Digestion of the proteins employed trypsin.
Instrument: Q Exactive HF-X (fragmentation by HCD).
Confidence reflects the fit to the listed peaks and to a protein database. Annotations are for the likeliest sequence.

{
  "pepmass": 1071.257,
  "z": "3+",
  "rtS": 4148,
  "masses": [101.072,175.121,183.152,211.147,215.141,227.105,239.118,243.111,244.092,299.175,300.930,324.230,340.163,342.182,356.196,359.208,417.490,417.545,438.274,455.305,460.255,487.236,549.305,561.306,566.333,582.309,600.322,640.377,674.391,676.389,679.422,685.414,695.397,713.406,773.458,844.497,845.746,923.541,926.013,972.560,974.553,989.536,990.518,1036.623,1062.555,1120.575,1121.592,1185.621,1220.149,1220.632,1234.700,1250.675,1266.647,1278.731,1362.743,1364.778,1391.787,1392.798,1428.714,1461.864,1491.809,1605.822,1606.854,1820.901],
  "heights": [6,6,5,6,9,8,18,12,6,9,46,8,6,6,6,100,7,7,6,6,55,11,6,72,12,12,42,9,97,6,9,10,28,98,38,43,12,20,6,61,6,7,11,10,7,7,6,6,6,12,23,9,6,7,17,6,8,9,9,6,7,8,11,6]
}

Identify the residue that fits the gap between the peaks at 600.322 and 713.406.
Between the peaks lies a gap of 113.084, matching leucine or isoleucine (L/I), for which the residue mass is 113.084.

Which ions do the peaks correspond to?
ion	m/z
y1 +R	175.121
y3 +PS	359.208
y4 +T	460.255
y5 +T	561.306
y6 +I	674.391
y7 +V	773.458
y8 +A	844.497
y9 +Q	972.560
y11 +YV	1234.700
y12 +Q	1362.743
y13 +E	1491.809
y14 +N	1605.822
y16 +SQ	1820.901
b2 +TH	239.118
b3 +T	340.163
b4 +F	487.236
b5 +L	600.322
b6 +I	713.406
b8 +PI	923.541
b9 +L	1036.623
b11 +NQ	1278.731
b17 2+	989.536
b21 2+	1220.149
y3-NH3	342.182
b5-H2O	582.309
b6-H2O	695.397
b18-NH3 2+	1062.555
a6	685.414
IP-CO internal	183.152
IP internal	211.147
IT internal	215.141
NQ internal	243.111
VQA internal	299.175
LIP internal	324.230
LNQ internal	356.196
PILN internal	438.274
PILNQ internal	566.333
PILNQL internal	679.422
immonium Q	101.072

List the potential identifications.
THTFLIPILNQLSQNEQYVQAVITTPSR
Assignment confidence: near certain
Competing matches: none found